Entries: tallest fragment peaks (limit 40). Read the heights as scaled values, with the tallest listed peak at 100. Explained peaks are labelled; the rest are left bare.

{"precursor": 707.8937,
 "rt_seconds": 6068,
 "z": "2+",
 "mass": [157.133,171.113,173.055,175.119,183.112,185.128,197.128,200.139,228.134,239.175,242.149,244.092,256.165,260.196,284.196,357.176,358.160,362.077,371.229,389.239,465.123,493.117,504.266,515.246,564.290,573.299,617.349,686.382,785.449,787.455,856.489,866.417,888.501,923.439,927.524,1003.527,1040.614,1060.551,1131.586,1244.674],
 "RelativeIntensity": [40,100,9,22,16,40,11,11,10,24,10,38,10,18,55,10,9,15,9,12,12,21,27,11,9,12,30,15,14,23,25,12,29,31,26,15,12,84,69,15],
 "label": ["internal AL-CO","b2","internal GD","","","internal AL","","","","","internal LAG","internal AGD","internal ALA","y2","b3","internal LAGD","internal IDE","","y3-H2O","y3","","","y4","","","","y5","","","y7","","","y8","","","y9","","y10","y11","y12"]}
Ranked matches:
1. VALAGDTGIIDELK, 99%
Bond coverage: 10 of 13
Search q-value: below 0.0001
Protein match: Metallo-beta-lactamase family protein (SPO3036, Q5LP16)
Location: 634-647
Species: Ruegeria pomeroyi
Residues whose order the peaks leave open: V1-A2, G8-I9, L13-K14

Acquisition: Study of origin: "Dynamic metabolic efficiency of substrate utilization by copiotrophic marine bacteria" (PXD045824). Species in the dataset: Alteromonas macleodii and Ruegeria pomeroyi DSS-3. Sample details: strain: DSS-3; material: cells; medium: acetate. Enzyme: trypsin. Data were collected on Orbitrap Fusion.